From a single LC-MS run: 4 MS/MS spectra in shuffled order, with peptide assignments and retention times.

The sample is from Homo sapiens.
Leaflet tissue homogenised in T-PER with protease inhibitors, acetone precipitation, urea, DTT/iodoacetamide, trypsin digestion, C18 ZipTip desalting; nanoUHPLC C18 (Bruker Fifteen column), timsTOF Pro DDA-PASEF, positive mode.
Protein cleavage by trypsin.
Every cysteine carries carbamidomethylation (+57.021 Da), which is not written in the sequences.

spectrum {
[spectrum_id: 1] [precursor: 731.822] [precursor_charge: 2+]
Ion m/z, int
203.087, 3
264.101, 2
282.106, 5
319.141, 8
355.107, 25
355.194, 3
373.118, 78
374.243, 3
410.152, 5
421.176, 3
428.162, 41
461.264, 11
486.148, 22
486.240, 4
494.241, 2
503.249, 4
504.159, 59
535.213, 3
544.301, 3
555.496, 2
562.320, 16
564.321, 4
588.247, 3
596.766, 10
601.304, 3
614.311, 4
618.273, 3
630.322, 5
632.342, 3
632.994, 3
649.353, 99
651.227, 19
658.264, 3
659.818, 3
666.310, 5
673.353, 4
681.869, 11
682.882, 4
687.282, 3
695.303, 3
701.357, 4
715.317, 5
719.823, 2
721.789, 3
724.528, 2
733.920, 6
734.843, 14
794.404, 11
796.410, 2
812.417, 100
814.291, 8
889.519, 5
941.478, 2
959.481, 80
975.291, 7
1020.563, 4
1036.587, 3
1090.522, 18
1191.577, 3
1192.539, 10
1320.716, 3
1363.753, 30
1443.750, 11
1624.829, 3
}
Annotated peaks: y7 812.417; y6 649.353; y8 959.481; b3 373.118; b4 504.159; b3-18 355.107; b4-18 486.148; b5 651.227; y9 1090.522; y5 562.320; y7-18 794.404; b6 814.291; y10 1191.577; y3 374.243; y8-18 941.478
Proposed peptides:
* [Gln->pyro-Glu]-QCTMFYSTSNIK - 99%
Retention time: 20.5 min

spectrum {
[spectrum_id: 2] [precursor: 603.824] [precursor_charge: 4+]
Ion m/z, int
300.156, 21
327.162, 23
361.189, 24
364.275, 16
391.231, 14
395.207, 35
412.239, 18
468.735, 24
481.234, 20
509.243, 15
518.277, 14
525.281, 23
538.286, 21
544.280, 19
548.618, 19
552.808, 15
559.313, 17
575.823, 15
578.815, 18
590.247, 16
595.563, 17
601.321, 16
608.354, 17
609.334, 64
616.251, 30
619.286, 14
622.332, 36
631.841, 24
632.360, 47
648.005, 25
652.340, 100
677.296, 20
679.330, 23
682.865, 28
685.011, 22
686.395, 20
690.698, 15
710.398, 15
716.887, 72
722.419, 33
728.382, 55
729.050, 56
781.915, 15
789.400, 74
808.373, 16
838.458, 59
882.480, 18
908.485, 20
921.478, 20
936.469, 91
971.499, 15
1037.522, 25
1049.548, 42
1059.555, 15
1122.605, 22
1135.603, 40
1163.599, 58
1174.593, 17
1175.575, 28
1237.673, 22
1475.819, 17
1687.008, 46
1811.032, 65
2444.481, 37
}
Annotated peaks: y5 652.340; y7 936.469; y6 789.400; y12^2 716.887; y9 1163.599; y18^3 728.382; y8 1049.548; y6^2 395.207; b9 1037.522; y10^2 631.841; y7^2 468.735; y8^2 525.281; int(LEG) 300.156; b5 601.321; y17^3 690.698
Proposed peptides:
* TKLEEHLEGIVNIFHQYSVR - 99%
Retention time: 35.5 min

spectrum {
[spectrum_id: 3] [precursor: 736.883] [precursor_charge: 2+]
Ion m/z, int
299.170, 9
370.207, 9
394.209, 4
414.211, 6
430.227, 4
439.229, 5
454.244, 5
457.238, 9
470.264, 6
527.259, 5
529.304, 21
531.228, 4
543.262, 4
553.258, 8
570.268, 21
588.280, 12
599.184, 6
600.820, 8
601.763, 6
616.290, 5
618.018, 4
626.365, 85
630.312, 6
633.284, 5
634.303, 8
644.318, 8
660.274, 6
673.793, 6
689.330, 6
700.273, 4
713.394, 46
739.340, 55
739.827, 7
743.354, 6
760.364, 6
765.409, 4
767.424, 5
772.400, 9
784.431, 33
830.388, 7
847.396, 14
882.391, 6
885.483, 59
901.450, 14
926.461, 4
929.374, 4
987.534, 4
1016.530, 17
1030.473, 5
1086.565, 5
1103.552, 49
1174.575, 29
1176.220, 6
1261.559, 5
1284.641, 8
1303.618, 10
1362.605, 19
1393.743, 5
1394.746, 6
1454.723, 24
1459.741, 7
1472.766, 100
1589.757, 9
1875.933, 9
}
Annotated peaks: y6 626.365; y9 885.483; y11 1103.552; y7 713.394; y8 784.431; y12 1174.575; b6-18 570.268; y5 529.304; y10 1016.530; b9 847.396; b6 588.280; b4 370.207; b5 457.238; b3 299.170; y13-18 1284.641; b8 760.364; b7 689.330; b5-18 439.229
Proposed peptides:
* LGQASMTASPPGSLR - 99%
Retention time: 17.7 min

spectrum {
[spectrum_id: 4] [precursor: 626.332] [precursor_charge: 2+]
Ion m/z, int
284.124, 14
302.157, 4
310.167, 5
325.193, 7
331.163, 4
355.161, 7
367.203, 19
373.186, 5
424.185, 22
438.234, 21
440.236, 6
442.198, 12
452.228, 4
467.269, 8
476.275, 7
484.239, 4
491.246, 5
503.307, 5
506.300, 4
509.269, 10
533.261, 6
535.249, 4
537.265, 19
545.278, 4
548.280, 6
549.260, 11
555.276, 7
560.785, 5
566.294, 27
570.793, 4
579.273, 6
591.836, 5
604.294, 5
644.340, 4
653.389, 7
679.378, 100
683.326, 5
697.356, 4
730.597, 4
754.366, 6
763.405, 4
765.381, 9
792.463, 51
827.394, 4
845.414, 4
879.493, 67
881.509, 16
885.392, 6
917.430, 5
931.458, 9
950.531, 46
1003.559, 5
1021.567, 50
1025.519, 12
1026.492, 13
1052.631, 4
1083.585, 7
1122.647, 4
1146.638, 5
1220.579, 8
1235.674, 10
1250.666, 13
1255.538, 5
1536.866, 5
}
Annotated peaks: y6 679.378; y8 879.493; y7 792.463; y10 1021.567; y9 950.531; y5 566.294; y4 438.234; b3-18 284.124; b5-18 442.198; b4-18 355.161; b6-18 555.276; y10-18 1003.559; int(TAAS) 331.163
Proposed peptides:
* ETAASLLQAGYK - 99%
Retention time: 22.1 min